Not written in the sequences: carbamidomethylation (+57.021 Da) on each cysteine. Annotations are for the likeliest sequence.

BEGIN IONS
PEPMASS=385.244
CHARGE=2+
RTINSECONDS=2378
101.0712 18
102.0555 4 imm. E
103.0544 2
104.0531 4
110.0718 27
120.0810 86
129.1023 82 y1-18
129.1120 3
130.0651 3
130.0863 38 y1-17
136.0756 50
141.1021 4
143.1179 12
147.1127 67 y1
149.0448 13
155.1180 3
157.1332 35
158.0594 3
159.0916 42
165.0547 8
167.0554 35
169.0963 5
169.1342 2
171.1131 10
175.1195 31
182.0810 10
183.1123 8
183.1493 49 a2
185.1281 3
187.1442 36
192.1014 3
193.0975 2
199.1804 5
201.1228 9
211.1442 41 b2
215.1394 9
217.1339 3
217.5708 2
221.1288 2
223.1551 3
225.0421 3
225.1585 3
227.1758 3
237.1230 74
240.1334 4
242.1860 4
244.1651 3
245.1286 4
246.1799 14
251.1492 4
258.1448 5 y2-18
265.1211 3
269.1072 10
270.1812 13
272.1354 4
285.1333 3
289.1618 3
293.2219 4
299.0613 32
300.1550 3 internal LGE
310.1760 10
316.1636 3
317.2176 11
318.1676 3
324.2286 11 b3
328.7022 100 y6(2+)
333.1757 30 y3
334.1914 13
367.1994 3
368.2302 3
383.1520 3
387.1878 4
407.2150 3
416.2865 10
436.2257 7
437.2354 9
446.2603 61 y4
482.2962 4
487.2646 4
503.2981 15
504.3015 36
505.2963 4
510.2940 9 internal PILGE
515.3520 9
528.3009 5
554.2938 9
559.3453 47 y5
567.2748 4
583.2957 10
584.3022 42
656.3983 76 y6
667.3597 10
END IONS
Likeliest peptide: LPILGEK
Match confidence: 75%
Other candidates: LPLLGEK, probability 10%; IPLIGEK, probability 10%
Mass alone cannot separate the I and L versions.

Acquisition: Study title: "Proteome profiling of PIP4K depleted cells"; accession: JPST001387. Sample organism: Homo sapiens. Sample conditions: strain: U2OS; material: cells. Enzyme used for proteolysis: trypsin. Spectrometer: Q Exactive.